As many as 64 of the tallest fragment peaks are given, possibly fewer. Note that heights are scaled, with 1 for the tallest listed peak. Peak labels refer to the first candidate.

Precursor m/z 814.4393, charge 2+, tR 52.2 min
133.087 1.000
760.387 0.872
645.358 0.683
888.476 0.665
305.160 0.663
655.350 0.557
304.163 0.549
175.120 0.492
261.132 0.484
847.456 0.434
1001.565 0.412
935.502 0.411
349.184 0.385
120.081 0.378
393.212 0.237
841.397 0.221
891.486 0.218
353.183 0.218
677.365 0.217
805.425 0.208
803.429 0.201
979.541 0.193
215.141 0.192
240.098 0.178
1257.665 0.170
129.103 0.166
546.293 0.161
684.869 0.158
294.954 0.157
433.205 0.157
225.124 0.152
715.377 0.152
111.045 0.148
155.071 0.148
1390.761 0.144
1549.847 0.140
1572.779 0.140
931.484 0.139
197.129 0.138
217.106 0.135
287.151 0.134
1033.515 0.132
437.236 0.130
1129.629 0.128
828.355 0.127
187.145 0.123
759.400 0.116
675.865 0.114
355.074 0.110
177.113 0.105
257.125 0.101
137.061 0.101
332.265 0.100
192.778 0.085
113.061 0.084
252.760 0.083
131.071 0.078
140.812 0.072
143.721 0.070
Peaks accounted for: y1+ (175.120), y2+ (304.163), y3+ (433.205), y4+ (546.293), y5+ (645.358), y6+ (760.387), y7+ (888.476), y8+ (1001.565), y9+ (1129.629), y11-NH3++ (684.869), b2-H2O+ (225.124), b3-H2O+ (353.183), a2+ (215.141), prec-H2O++ (805.425)
Ranking:
- ELQQQLKDVLEER (0.99)
Molecular formula: C69H118N20O25 | Precursor error: +3.9 ppm | Backbone bonds with an ion: 9 of 12 | Taxon: Homo sapiens | Observed mass: 1626.864 Da | Residues the ladder does not order: E1-Q4

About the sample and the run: The specimen is from Homo sapiens. Peptides were fragmented with HCD.